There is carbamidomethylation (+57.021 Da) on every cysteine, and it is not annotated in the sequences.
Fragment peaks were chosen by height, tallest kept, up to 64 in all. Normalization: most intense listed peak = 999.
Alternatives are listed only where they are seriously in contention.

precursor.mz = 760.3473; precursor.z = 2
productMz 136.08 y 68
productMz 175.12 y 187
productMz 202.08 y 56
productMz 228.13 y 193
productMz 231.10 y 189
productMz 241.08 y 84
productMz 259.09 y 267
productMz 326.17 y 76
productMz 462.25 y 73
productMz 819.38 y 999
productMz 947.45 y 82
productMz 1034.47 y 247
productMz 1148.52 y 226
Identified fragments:
| m/z | ion |
|---|---|
| 175.12 | y1 |
| 462.25 | y3 |
| 819.38 | y6 |
| 947.45 | y7 |
| 1034.47 | y8 |
| 1148.52 | y9 |
| 259.09 | b2 |
| 241.08 | b2-H2O |
| 231.10 | a2 |
| 202.08 | int(NS) |
| 228.13 | int(LN) |
Matches: {"EELNSQPEMWTR": "almost certain"}
Mods: none; Mass error: +1.8 ppm; Share of listed intensity explained: 95%; Source protein: SIS domain-containing protein (MLI01_00550, A0A4Y4B3V6); Neutral mass: 1518.680 Da; Residues the ladder does not order: P7-M9, W10-T11

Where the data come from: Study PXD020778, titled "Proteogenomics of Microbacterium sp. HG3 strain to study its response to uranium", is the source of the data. Sampled organism(s): Microbacterium sp. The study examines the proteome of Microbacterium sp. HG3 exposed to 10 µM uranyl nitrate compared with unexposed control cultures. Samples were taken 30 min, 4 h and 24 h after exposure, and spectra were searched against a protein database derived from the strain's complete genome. Experimental condition: strain: HG3. The peptides result from digestion with trypsin. Tandem mass spectra were obtained on Q Exactive HF.